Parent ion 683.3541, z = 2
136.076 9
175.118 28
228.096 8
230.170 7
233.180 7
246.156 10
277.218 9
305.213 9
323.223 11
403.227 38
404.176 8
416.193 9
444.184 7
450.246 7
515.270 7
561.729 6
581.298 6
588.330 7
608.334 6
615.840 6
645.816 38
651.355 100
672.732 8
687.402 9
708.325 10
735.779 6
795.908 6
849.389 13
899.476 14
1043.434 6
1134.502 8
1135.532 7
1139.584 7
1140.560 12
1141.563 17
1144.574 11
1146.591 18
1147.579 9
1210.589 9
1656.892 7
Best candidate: (tmtpro)-M(ox)EAVPDVER (90%)
Mods: a TMTpro tag on the N-terminus and oxidation on M1
Chemical formula: C51[13C]7H97N13[15N]2O20S
Calculated mass: 1364.6931 Da
Precursor mass error: +0.4 ppm
Explained intensity: 41%
Peak labels: 651.355 -> prec-CH4SO^2; 403.227 -> y3; 175.118 -> y1; 899.476 -> b6-CH4SO; 305.213 -> tag ion; 687.402 -> b4-CH4SO; 588.330 -> b3-CH4SO; 581.298 -> b2

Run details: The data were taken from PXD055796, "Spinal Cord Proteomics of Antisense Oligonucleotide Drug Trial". The sample originates from Homo sapiens. Conditions of this sample: run type: fraction series; material: spinal cord tissue; extract: high-pH reversed-phase peptide fraction; fraction: 25. The peptides come from proteins digested with trypsin. The fragmentation method was HCD, and the measurements were made on Orbitrap Astral.